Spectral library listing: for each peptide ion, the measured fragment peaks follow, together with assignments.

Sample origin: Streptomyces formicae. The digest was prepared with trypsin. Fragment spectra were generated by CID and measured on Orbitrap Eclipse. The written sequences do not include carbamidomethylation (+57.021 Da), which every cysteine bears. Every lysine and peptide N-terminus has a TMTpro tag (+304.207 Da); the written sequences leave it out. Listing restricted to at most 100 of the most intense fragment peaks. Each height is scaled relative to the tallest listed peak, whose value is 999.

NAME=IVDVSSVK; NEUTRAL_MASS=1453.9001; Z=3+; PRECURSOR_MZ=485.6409
275.694 (38) <y2^2>
319.223 (40) <y3^2>
353.692 (12)
362.739 (49) <y4^2>
366.228 (169)
366.763 (27)
388.182 (18)
400.703 (30)
409.752 (81)
410.267 (24)
434.607 (11)
435.230 (247)
435.851 (54)
444.273 (266)
444.807 (61)
450.358 (36)
451.320 (999) <y1>
451.858 (18)
452.312 (123)
453.194 (49)
453.758 (26)
467.615 (15)
470.813 (11)
473.261 (29)
473.724 (705)
474.585 (13)
476.796 (16)
479.606 (12)
493.334 (20)
493.812 (394)
494.296 (170)
502.764 (176)
503.241 (84)
550.378 (151) <y2>
551.335 (31)
592.355 (10)
632.431 (57)
637.458 (36)
724.439 (16) <y4>
731.524 (57)
732.412 (14)
800.506 (11) <b5-H2O>
818.503 (36) <b5>
819.463 (11)
887.534 (168) <b6-H2O>
888.491 (47)
905.556 (38) <b6>
906.543 (13)
Posterior probability: 0.99